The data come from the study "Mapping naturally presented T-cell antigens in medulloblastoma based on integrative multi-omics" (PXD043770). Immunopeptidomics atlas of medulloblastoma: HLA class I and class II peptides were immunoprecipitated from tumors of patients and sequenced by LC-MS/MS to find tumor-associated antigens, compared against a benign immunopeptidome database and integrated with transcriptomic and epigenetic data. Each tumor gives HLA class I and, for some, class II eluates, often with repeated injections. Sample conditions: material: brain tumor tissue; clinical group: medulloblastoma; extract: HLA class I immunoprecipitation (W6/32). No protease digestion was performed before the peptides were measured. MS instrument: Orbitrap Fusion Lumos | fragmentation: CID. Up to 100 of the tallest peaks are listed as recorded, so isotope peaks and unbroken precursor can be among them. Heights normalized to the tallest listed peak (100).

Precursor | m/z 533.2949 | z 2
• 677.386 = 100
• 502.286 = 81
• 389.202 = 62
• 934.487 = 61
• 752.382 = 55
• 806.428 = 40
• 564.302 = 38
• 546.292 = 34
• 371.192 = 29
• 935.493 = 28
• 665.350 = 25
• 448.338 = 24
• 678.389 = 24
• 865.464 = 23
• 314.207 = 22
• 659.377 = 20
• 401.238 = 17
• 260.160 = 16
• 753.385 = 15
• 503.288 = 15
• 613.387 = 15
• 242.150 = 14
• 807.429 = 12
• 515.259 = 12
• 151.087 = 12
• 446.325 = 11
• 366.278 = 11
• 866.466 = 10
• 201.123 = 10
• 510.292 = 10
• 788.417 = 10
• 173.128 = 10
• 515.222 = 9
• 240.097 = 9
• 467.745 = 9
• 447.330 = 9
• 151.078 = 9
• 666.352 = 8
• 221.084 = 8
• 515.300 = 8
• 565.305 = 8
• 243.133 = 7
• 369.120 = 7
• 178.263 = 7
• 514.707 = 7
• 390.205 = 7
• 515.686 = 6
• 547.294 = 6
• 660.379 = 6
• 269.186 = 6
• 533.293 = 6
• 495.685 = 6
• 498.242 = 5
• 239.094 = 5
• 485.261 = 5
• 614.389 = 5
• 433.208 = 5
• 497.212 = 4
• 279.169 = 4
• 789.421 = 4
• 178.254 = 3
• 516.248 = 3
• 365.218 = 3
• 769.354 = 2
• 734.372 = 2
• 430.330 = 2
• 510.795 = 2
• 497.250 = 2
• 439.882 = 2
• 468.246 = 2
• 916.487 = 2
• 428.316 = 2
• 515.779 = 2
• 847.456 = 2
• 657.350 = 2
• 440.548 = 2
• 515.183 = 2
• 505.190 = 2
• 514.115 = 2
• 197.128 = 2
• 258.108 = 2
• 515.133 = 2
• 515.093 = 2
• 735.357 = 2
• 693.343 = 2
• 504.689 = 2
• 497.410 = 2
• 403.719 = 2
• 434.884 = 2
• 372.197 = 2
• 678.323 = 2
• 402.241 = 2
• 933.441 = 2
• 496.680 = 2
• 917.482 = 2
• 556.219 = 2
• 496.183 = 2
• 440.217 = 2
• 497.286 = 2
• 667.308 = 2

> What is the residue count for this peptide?
Residues: 9.

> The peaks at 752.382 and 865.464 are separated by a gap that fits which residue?
They sit 113.082 apart, and that matches leucine or isoleucine (L/I) (residue mass 113.084).

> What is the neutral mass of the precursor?
Multiplying (m/z − 1.00728) by 2 gives a neutral mass of 1064.575 Da.

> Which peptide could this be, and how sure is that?
- SLISYLEQI: 99%

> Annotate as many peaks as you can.
y2 = 260.160 | y3 = 389.202 | y4 = 502.286 | y5 = 665.350 | y6 = 752.382 | y7 = 865.464 | b2 = 201.123 | b3 = 314.207 | b4 = 401.238 | b5 = 564.302 | b6 = 677.386 | b7 = 806.428 | b8 = 934.487 | y2-H2O = 242.150 | y2-NH3 = 243.133 | y3-H2O = 371.192 | y4-NH3 = 485.261 | y6-H2O = 734.372 | y6-NH3 = 735.357 | y7-H2O = 847.456 | b5-H2O = 546.292 | b6-H2O = 659.377 | b7-H2O = 788.417 | a2 = 173.128 | precursor^2 = 533.293 | internal EQ-H2O = 240.097 | internal EQ = 258.108 | y3-H2O 13C = 372.197 | y3 13C = 390.205 | b4 13C = 402.241 | y4 13C = 503.288 | b5-H2O 13C = 547.294 | b5 13C = 565.305 | b6-H2O 13C = 660.379 | y5 13C = 666.352 | b6 13C = 678.389 | y6 13C = 753.385 | b7-H2O 13C = 789.421 | b7 13C = 807.429 | y7 13C = 866.466 | b8 13C = 935.493

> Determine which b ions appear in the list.
b2, b3, b4, b5, b6, b7 and b8.

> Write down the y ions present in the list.
y2, y3, y4, y5, y6 and y7.

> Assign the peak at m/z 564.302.
m/z 564.302 is assigned as b5, that is, the first 5 residues (SLISY), charge 1+.